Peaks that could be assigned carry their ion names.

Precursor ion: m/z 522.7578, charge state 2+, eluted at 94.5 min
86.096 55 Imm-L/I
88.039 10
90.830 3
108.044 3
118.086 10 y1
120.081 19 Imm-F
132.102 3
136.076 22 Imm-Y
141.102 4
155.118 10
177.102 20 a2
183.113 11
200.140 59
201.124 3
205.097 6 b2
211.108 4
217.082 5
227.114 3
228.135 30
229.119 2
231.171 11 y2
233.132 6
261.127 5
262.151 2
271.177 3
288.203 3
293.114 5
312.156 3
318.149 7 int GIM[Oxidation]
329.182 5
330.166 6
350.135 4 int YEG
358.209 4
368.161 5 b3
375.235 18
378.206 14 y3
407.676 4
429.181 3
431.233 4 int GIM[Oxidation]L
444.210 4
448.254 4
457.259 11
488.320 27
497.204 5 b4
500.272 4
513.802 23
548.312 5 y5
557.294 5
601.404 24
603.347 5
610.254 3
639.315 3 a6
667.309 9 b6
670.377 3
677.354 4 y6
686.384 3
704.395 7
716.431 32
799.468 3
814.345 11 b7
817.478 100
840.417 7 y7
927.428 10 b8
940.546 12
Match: GFYEGIM[Oxidation]LV 0.99
Modified residues: oxidation on M7 | Chemical formula: C49H73N9O14S | Mass error: +1.2 ppm | Matched intensity: 32% | Cleavages seen: 6 of 8 | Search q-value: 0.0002 | From protein: Leucine--tRNA ligase, cytoplasmic (LARS1, Q9P2J5) | Protein positions: 471-479 | Organism: Homo sapiens | Measured neutral mass: 1043.501 Da | Residues the ladder does not order: G1-F2, G5-I6
Probably mixed in: NLTDLISRL (2+, m/z 522.81): 132.102 = y1 | 228.135 = b2 | 288.203 = y2 | 329.182 = b3 | 375.235 = y3 | 444.210 = b4 | 488.320 = y4 | 557.294 = b5 | 601.404 = y5 | 670.377 = b6 | 716.431 = y6 | 817.478 = y7

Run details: Biological source: Homo sapiens. Sample details: run type: fraction series; strain: SK-N-MC expressing HLA-A*02:01; material: cells; health: Ewing sarcoma; treatment: interferon gamma; dose: 100 IU/mL; time: 24 h; extract: HLA class I peptides (bb7.2 immunoprecipitation); fraction: 6. Measurement was carried out with no protease digestion. Instrument: Orbitrap Fusion (fragmentation by HCD).